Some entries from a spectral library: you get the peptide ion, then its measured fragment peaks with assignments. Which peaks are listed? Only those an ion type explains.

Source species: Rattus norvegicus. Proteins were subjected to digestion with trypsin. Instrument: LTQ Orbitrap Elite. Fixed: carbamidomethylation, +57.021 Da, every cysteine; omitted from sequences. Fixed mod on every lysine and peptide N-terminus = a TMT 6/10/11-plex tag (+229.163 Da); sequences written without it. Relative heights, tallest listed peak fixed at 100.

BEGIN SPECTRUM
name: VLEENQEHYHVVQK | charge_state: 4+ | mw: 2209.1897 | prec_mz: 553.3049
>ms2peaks
101.071 17 "imm. Q"
102.055 40 "imm. E"
110.071 88 "imm. H"
136.076 9 "imm. Y"
209.139 6 "HV-CO internal"
230.170 41 "cleaved tag"
237.135 5 "HV internal"
244.157 4 "y2-NH3^2"
249.098 4 "EH-H2O internal"
267.109 8 "EH internal"
273.135 14 "HY-CO internal"
301.130 15 "HY internal"
301.244 13 "a1"
329.239 32 "b1"
376.276 62 "y1"
400.198 5 "YHV internal"
420.269 6 "y5^2"
430.173 4 "EHY internal"
442.323 47 "b2"
486.325 6 "y2-H2O"
487.308 24 "y2-NH3"
504.334 100 "y2"
543.370 7 "a3"
570.329 5 "y7^2"
571.365 51 "b3"
595.800 3 "b8-H2O^2"
596.298 13 "b8-NH3^2"
603.403 65 "y3"
604.809 37 "b8^2"
672.413 7 "a4"
686.341 16 "b9^2"
690.367 4 "y9-NH3^2"
700.408 26 "b4"
702.471 18 "y4"
746.357 5 "b10-NH3^2"
754.871 15 "b10^2"
814.452 11 "b5"
839.531 15 "y5"
942.508 7 "b6"
1002.594 5 "y6"
1054.521 5 "b7-NH3"
1071.552 20 "b7"
1208.609 4 "b8"
END SPECTRUM
Est. probability: 99%